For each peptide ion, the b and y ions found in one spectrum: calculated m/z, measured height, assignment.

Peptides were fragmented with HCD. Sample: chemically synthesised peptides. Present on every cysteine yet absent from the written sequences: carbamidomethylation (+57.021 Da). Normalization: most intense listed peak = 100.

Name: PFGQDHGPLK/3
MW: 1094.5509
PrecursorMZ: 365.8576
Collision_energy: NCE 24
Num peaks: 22
147.11 42 y1
245.13 11 b2
260.20 6 y2
276.17 8 y5^2+
302.15 3 b3
333.68 3 y6^2+
341.65 13 b6^2+
357.25 8 y3
370.16 25 b7^2+
397.71 6 y7^2+
414.27 34 y4
418.69 8 b8^2+
426.22 71 y8^2+
430.21 4 b4
475.23 11 b9^2+
499.76 100 y9^2+
545.24 6 b5
551.33 9 y5
666.36 11 y6
739.32 11 b7
794.42 5 y7
851.44 11 y8

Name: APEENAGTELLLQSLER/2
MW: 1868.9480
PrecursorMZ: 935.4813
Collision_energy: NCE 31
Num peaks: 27
169.10 33 b2
175.12 25 y1
298.14 30 b3
304.16 10 y2
417.25 10 y3
427.18 24 b4
504.28 40 y4
541.23 36 b5
612.26 23 b6
632.34 44 y5
669.28 3 b7
745.42 55 y6
770.33 2 b8
858.50 44 y7
899.37 4 b9
899.96 11 y16^2+
971.59 43 y8
1012.46 4 b10
1100.63 33 y9
1125.54 5 b11
1201.68 29 y10
1238.63 1 b12
1258.70 100 y11
1329.74 38 y12
1443.78 33 y13
1572.82 13 y14
1701.87 8 y15

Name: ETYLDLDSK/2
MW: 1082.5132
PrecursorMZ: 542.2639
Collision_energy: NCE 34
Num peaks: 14
147.11 12 y1
231.10 13 b2
234.14 83 y2
345.69 1 y6^2+
349.17 41 y3
394.16 2 b3
427.22 2 y7^2+
462.26 42 y4
477.74 1 y8^2+
577.28 100 y5
622.27 1 b5
690.37 59 y6
853.43 29 y7
954.48 3 y8

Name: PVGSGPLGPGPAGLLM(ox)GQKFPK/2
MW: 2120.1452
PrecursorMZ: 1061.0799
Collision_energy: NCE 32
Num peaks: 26
147.11 29 y1
197.13 28 b2
244.17 100 y2
254.15 35 b3
341.18 28 b4
391.23 84 y3
398.20 45 b5
519.33 33 y4
608.34 51 b7
665.36 46 b8
704.41 28 y6
728.90 28 y14^2+
757.41 25 y15^2+
819.44 24 b10
862.48 21 y17^2+
890.99 29 y18^2+
939.50 18 b20^2+
963.02 23 y20^2+
964.53 20 y8
987.53 17 b12
1134.63 17 y10
1157.63 29 b14
1270.72 30 b15
1302.72 19 y12
1456.80 69 y14
1513.82 36 y15

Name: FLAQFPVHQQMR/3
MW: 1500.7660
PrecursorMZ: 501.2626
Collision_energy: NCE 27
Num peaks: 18
175.12 2 y1
261.16 20 b2
306.16 2 y2
332.20 1 b3
350.17 6 y5^2+
399.71 2 y6^2+
434.22 2 y3
448.23 32 y7^2+
460.26 2 b4
521.77 39 y8^2+
562.28 6 y4
585.80 5 y9^2+
621.31 100 y10^2+
677.86 24 y11^2+
699.34 11 y5
798.40 3 y6
895.46 36 y7
1042.53 9 y8

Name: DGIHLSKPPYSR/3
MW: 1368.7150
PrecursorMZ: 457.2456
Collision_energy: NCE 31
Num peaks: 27
173.06 2 b2
175.12 6 y1
212.10 1 b4^2+
261.64 10 y4^2+
262.15 3 y2
286.14 1 b3
310.16 72 y5^2+
374.21 3 y6^2+
376.21 1 b7^2+
417.73 2 y7^2+
423.20 26 b4
424.73 7 b8^2+
425.21 13 y3
473.26 1 b9^2+
474.27 7 y8^2+
522.27 100 y4
536.28 15 b5
542.80 15 y9^2+
599.34 1 y10^2+
619.32 53 y5
623.31 10 b6
627.85 1 y11^2+
747.41 3 y6
751.41 5 b7
834.45 11 y7
848.46 1 b8
947.53 3 y8

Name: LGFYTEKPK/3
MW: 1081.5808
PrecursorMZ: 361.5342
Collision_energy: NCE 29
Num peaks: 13
147.11 10 y1
171.11 12 b2
244.17 47 y2
251.16 2 y4^2+
301.68 2 y5^2+
318.18 5 b3
372.26 23 y3
383.21 50 y6^2+
456.74 14 y7^2+
485.26 45 y8^2+
501.30 32 y4
602.35 100 y5
765.41 86 y6

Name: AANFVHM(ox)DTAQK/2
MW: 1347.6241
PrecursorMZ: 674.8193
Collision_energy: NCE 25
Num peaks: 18
143.08 9 b2
147.11 49 y1
257.12 44 b3
275.17 10 y2
404.19 37 b4
447.26 25 y4
503.26 10 b5
546.76 26 y9^2+
562.28 12 y5
603.78 50 y10^2+
639.30 16 y11^2+
709.32 32 y6
787.36 13 b7
846.38 100 y7
902.38 11 b8
945.45 33 y8
1074.47 16 b10
1202.53 33 b11

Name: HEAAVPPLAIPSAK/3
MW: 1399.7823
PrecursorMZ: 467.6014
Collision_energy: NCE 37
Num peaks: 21
147.11 9 y1
218.15 13 y2
254.63 1 b5^2+
267.11 30 b2
303.16 8 b6^2+
305.18 11 y3
338.15 19 b3
351.68 2 b7^2+
398.75 11 y8^2+
402.23 96 y4
409.18 60 b4
447.28 8 y9^2+
508.25 100 b5
515.32 8 y5
586.36 19 y6
605.30 2 b6
699.44 11 y7
796.49 17 y8
815.44 1 b8
886.48 1 b9
893.55 2 y9